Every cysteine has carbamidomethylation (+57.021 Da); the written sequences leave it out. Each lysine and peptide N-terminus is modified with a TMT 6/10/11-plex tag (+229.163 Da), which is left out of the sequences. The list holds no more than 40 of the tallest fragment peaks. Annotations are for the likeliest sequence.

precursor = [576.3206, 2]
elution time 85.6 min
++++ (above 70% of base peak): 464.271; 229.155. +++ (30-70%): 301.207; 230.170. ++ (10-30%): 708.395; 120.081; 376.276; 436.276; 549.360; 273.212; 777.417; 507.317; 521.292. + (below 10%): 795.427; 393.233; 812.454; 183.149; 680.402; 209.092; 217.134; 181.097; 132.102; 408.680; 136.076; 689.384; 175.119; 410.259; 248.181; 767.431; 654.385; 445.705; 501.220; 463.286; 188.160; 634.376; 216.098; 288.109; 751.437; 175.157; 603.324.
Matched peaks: {"y1": 132.102, "y2": 229.155, "b1": 301.207, "b2": 464.271, "b4": 708.395, "b5": 795.427, "b5-H2O": 777.417, "a1": 273.212, "a2": 436.276, "a3": 549.360, "a4": 680.402, "a5": 767.431, "SQ internal": 216.098, "imm. Y": 136.076, "cleaved tag": 230.170}
Best hit: AYLMSQPL
Assignment confidence: 99%
Next best: none close
Elemental formula: C50[13C]4H87N10[15N]O14S
Bond coverage: 6 of 7
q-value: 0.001

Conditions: The sample analysed here came from Mus musculus. Digestion was done with trypsin. Acquisition was done on Q Exactive HF.